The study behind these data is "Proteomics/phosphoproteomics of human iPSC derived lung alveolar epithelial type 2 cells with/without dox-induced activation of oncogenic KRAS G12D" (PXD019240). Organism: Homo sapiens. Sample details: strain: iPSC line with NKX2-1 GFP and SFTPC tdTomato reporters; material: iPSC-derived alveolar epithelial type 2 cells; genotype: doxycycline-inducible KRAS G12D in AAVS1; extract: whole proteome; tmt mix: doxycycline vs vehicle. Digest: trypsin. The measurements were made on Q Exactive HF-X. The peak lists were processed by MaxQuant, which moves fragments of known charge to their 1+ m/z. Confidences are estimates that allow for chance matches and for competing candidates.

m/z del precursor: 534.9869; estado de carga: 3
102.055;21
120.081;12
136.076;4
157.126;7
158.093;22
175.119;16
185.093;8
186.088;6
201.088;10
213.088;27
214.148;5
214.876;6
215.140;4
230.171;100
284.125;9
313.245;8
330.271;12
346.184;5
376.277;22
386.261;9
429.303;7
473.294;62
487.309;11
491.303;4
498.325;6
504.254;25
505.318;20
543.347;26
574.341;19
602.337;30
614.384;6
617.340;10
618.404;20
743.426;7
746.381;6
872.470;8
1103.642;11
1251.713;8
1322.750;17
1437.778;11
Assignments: 376.277 = y1 +K(+229.16), 618.404 = y3 +EL, 473.294 = y6^2+ +DVI, 487.309 = b2 +EK(+229.16), 872.470 = b6, 102.055 = a1, 230.171 = whole tag
Interpretation: EK(+229.16)NGDVIELK(+229.16) 0.80
Measured neutral mass: 1601.939 Da